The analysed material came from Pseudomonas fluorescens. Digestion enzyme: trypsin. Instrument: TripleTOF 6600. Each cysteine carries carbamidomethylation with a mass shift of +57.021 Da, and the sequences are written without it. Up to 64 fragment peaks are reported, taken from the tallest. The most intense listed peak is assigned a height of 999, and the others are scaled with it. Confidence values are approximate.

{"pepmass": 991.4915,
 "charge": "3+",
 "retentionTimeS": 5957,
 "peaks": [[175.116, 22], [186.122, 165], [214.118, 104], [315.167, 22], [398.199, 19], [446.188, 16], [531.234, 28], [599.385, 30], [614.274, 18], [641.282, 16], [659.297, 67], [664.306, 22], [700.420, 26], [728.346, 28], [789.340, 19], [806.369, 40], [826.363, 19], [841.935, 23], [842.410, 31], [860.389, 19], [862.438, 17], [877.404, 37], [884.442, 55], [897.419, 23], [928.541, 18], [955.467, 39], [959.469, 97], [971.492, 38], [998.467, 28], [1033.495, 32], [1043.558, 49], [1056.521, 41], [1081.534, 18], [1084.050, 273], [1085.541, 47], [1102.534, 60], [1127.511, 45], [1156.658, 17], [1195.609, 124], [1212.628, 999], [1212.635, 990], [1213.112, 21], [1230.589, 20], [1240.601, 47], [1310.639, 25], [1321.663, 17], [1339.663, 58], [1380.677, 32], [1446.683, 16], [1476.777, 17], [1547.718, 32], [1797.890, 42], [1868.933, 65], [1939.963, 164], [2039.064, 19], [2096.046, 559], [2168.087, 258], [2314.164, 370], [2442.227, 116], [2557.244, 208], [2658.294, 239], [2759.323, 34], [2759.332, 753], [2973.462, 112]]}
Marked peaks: {"y1": 175.12, "a2": 186.12, "b2": 214.12, "b3": 315.17, "b4-H2O": 398.20, "int TTDQ": 446.19, "b5": 531.23, "b6-H2O": 641.28, "b6": 659.30, "b7-NH3": 789.34, "b7": 806.37, "int PRPWCE": 826.36, "y13(2+)": 841.94, "b8-NH3": 860.39, "b8": 877.40, "y7": 959.47, "b10": 1033.50, "y19(2+)": 1084.05, "y9-NH3": 1195.61, "y9": 1212.63, "y21-NH3(2+)": 1213.11, "y10-NH3": 1310.64, "y14": 1797.89, "y15": 1868.93, "y16": 1939.96, "y17": 2039.06, "y18": 2096.05, "y20": 2314.16, "y21": 2442.23, "y22": 2557.24, "y23": 2658.29, "y24": 2759.33}
Candidate: NVTTDQFAGVAADELIDPRPWCEIVR
Probability correct: 99%
Other possibilities: none close
Modified residues: only the fixed ones
Calculated monoisotopic mass: 2971.4498 Da
Share of listed intensity explained: 67%
Cleavages seen: 15 of 25
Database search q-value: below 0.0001
Measured neutral mass: 2971.453 Da